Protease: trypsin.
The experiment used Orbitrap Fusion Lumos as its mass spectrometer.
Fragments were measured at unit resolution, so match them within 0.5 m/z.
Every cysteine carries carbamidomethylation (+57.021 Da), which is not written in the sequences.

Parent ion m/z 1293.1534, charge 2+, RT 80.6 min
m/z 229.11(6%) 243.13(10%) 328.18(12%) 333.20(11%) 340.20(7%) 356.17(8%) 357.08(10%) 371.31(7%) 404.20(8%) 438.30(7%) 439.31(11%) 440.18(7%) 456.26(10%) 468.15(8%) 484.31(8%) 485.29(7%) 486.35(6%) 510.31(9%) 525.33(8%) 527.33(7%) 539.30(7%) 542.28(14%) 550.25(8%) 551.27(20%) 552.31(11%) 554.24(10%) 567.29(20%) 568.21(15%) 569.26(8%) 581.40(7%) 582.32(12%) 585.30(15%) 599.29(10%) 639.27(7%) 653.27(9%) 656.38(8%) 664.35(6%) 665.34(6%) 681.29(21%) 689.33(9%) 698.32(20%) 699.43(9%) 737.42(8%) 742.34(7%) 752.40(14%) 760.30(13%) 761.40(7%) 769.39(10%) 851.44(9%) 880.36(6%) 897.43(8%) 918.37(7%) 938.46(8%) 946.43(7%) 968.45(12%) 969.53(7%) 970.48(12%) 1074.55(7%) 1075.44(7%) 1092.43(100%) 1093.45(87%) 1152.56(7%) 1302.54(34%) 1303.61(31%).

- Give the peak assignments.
  b2 243.13 | y2 333.20 | b3 371.31 | y3 404.20 | b4-NH3 468.15 | y4 551.27 | b5-NH3 582.32 | b5 599.29 | b6-NH3 681.29 | b6 698.32 | b6 isotope 699.43 | y6 737.42 | b7-NH3 752.40 | b7 769.39 | y7 851.44 | b8-NH3 880.36 | b8 897.43 | y8 938.46 | b9 968.45 | b9 isotope 969.53 | y10-H2O 1074.55 | y10-NH3 1075.44 | y10 1092.43 | y10 isotope 1093.45 | b11-H2O 1152.56 | y12 1302.54 | y12 isotope 1303.61

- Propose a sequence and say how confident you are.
  IEQNNVAQATTIPIPGSNGEFAWK, secure, 99%

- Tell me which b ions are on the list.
  b2, b3, b5, b6, b7, b8 and b9.

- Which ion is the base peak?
  Ion: y10. m/z: 1092.43. Corresponds to the last 10 residues (PGSNGEFAWK), charge 1+.

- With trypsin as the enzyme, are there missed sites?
  Missed cleavages: none.